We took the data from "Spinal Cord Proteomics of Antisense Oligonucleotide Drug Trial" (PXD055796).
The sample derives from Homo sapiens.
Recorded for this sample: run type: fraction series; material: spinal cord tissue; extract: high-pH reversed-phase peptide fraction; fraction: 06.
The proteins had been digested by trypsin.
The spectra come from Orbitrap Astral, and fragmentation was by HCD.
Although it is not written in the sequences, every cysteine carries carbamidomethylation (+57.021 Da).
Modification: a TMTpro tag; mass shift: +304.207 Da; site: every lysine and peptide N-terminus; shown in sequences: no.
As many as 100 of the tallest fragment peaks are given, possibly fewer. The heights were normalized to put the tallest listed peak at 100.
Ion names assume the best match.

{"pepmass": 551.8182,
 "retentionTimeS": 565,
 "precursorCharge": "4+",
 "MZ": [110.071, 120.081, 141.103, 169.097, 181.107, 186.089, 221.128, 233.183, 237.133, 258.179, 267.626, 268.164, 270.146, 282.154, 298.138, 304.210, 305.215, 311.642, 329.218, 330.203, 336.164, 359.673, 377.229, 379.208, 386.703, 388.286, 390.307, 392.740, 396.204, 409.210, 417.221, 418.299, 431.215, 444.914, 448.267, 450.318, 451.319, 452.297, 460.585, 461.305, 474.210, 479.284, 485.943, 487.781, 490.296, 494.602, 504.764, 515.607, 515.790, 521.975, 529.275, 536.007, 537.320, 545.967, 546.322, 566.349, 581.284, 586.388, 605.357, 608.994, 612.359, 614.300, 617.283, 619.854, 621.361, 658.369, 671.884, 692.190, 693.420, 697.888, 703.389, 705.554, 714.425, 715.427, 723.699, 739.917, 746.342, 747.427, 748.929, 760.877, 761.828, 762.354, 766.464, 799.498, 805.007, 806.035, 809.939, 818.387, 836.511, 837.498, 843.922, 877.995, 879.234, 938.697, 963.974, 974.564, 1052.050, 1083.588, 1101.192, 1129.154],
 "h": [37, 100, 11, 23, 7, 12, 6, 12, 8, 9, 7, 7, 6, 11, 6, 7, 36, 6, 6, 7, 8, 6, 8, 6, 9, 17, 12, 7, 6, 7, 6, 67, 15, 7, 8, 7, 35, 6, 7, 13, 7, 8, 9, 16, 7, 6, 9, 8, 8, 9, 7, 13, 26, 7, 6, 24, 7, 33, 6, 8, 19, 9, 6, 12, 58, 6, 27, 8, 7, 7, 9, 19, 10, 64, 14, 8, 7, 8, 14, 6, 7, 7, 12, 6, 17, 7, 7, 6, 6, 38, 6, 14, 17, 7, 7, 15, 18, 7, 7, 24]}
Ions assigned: 451.319 y1, 566.349 y2, 766.464 y4, 837.498 y5, 974.564 y6, 487.781 y6^2+, 537.320 y7^2+, 621.361 y9^2+, 671.884 y10^2+, 448.267 y10^3+, 809.939 y12^2+, 418.299 b1, 586.388 b3, 715.427 b4, 612.359 y9-H2O^2+, 390.307 a1, 141.103 int(PA-CO), 169.097 int(PA), 237.133 int(VH), 268.164 int(PAV), 270.146 int(TPA), 298.138 int(PAE), 379.208 int(AVHA), 110.071 imm(H), 120.081 imm(F), 305.215 tag ion
Top candidate: LPAEFTPAVHASLDK
Probability correct: 0.99
Not ruled out: none in contention
Formula: C89[13C]14H164N20[15N]4O28
Error: -2.8 ppm
Explained intensity: 52%
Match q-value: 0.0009
Observed mass: 2203.244 Da
Termini: one end was not made by the enzyme
Order taken from the database: P2-A3, P7-A8, S12-L13